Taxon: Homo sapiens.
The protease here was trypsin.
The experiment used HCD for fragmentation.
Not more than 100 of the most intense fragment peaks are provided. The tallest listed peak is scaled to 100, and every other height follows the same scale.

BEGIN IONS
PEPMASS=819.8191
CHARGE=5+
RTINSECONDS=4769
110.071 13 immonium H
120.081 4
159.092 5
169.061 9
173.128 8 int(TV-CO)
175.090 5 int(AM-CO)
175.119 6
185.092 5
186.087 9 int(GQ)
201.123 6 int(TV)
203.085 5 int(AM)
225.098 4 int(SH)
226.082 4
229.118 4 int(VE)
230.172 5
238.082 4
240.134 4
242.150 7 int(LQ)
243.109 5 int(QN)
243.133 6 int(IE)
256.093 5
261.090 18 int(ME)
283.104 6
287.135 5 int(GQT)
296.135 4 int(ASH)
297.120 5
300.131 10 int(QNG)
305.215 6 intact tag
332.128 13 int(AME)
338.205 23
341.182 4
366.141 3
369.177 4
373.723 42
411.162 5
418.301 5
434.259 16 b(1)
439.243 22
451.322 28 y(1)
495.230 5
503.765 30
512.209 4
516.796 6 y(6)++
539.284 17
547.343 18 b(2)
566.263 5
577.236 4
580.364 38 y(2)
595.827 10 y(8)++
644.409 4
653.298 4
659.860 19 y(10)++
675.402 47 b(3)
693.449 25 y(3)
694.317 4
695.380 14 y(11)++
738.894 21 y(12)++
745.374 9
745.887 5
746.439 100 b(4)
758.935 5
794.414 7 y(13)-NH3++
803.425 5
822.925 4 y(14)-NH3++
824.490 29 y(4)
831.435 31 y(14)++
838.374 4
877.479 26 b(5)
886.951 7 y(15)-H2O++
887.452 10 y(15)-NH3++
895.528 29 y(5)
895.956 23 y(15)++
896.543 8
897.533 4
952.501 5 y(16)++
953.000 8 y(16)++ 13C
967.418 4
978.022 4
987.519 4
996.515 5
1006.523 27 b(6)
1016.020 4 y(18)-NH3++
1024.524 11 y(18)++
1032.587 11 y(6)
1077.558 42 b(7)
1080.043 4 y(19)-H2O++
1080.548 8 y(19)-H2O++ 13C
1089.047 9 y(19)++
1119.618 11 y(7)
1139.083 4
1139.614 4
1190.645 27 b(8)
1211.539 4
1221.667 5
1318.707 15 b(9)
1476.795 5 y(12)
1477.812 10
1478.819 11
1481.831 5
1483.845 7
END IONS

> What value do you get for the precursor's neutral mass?
With 1.00728 as the proton mass, (m/z − 1.00728) × 5 = 4094.059 Da.

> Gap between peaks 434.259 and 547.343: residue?
The difference is 113.084, which corresponds to leucine or isoleucine (L/I), residue mass 113.084.

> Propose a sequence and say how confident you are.
- [+304.2071]-ELQAMEALQNGQTTVEGSIEGQSAGAASHAMIEK[+304.2071] (confident)

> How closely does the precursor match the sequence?
The calculated m/z equals 819.8182; accordingly, the error equals +1.1 ppm.